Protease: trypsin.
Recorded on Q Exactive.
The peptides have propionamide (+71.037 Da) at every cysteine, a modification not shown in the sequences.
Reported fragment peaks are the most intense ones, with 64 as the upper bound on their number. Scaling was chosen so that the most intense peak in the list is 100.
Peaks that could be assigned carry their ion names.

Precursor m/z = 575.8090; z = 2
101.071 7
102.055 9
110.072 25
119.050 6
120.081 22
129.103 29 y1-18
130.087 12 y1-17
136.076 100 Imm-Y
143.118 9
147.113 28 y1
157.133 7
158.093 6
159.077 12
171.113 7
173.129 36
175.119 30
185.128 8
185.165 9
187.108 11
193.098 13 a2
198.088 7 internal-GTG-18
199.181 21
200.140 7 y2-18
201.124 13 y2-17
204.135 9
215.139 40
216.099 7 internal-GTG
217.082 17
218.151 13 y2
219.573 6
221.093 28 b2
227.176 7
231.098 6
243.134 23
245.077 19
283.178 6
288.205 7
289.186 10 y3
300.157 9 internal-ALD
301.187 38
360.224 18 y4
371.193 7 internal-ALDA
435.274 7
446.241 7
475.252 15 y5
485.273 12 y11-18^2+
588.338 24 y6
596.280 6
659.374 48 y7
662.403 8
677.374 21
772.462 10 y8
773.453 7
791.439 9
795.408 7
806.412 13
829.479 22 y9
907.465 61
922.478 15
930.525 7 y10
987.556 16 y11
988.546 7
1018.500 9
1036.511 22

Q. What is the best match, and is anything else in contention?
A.
- YGTGLALDAAAK: firm, 99%
Likely co-fragmented peptide: IETENQFLR [z=2] - y1 = 175.119, b2 = 243.134, y2 = 288.205, y3 = 435.274, y5 = 677.374, y6 = 806.412, y7 = 907.465, y8 = 1036.511